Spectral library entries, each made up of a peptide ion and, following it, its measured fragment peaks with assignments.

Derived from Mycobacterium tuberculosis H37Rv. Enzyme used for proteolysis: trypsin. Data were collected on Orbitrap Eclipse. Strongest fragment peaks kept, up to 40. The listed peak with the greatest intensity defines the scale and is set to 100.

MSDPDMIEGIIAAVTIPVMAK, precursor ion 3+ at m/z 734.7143
143.12 6
169.13 7 int PV-CO
185.13 5 int IA
197.13 11 int PV
213.09 5 int DP
218.15 5 y2
254.15 5 int AVT-H2O
256.17 5 int IAA
272.16 5 int AVT
325.19 6
328.17 13 int PVM
334.11 6 b3
344.13 10 int PDM
349.19 19 y3
399.21 12 int PVMA
429.22 5
438.27 5
457.21 7 int PDMI
488.69 7
545.24 7
545.31 100 y5
586.26 7 int PDMIE
601.78 9
643.28 7 int PDMIEG
658.40 23 y6
677.23 14 b6
756.36 8
759.44 50 y7
790.31 17 b7
858.51 29 y8
871.39 5
919.35 6 b8
929.55 30 y9
958.39 10
976.38 42 b9
1000.59 25 y10
1071.46 9 b10-H2O
1089.46 40 b10
1113.67 7 y11
1202.54 4 b11
Confidence in the match: high, 99%

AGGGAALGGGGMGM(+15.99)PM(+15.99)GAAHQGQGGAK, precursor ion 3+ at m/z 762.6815
215.11 16 a4
243.11 23 b4
269.13 45
286.15 32 a5
314.15 77 b5
332.19 20 y4
340.16 48
357.19 44 a6
367.18 21 b6-H2O
382.21 32
385.18 63 b6
427.23 21
453.25 29
470.27 36 a7
480.26 17 b7-H2O
498.27 18 b7
500.19 20
517.28 35 y6
581.29 18 y13-CH4SO++
613.29 60 y13++
645.34 28 y7
715.32 18 y15++
782.39 32 y8
805.89 16
830.89 47
834.37 20 y19-CH4SO++
837.86 20 y18++
841.44 15
853.43 20 y9
862.89 100 y20-CH4SO++
866.38 28 y19++
887.43 18
894.88 86 y20++
919.43 37 y21-CH4SO++
951.42 31 y21++
954.95 22
981.48 32 y11
987.44 21
1161.58 56 y13-CH4SO
1225.58 91 y13
Confidence in the match: fairly high, 90%
Other possibilities: AGGGAALGGGGM(+15.99)GMPM(+15.99)GAAHQGQGGAK (very low, 10%)